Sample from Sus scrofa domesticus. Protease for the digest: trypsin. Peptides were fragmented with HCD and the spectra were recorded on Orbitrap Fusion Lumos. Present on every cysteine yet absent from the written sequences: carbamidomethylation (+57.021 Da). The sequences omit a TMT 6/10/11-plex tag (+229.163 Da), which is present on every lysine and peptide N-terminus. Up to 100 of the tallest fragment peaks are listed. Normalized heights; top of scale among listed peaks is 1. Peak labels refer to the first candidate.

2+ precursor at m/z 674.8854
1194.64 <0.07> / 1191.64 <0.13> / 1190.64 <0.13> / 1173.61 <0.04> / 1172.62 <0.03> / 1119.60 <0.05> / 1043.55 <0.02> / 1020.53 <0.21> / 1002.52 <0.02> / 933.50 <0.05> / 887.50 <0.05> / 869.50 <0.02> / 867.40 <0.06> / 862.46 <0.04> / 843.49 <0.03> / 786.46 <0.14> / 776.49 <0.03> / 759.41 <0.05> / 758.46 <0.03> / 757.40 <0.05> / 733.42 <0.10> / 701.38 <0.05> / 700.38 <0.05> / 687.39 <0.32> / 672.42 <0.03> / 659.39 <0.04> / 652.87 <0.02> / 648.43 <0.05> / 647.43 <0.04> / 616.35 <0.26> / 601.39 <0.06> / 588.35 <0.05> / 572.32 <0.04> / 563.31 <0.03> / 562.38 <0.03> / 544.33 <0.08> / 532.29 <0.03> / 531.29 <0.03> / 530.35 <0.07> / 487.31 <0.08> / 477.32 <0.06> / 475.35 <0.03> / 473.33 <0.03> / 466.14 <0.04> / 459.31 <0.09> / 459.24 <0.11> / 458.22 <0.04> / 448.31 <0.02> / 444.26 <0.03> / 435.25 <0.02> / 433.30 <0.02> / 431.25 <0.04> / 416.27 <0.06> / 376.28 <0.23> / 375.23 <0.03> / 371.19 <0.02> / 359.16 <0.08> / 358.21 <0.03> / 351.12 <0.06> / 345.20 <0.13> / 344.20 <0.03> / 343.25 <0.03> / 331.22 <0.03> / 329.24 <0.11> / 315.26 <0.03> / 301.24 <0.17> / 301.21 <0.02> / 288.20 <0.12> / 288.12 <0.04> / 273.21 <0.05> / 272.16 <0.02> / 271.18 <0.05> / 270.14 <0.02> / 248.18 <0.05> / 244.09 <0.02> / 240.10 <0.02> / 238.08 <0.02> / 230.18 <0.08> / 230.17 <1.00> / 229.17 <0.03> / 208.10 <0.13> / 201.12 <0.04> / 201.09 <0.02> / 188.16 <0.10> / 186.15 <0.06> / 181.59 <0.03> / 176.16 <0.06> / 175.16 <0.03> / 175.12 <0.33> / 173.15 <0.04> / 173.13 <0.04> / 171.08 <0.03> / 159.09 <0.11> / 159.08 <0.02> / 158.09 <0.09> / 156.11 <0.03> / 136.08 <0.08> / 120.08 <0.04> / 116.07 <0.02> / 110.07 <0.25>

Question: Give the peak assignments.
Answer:
230.17,intact tag
175.12,y1
687.39,b5
616.35,b4
1020.53,y10
301.24,a1
786.46,b6
288.20,y2
329.24,b1
733.42,y7
158.09,y1-NH3
459.31,a3
487.31,b3
359.16,int(SAEA)
416.27,b2
933.50,y9
271.18,y2-NH3
887.50,b7
588.35,a4
288.12,int(SAE)
659.39,a5
862.46,y8
358.21,y3-NH3
758.46,a6
444.26,y4-H2O
375.23,y3
563.31,y5
1043.55,b9-H2O
1002.52,y10-H2O
371.19,int(AEAV)
272.16,int(AVT)
869.50,b7-H2O

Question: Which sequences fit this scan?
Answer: VSAEAVTSSLR
Assignment confidence: confident, 99%

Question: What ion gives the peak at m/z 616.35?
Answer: The signal at m/z 616.35 corresponds to b4, namely the first 4 residues (VSAE), charge 1+.

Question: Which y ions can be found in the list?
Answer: y1, y2, y3, y5, y7, y8, y9 and y10.

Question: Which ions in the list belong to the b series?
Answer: b1, b2, b3, b4, b5, b6 and b7.

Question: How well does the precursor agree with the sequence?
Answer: Taking 674.8853 as the calculated m/z, the error equals +0.1 ppm.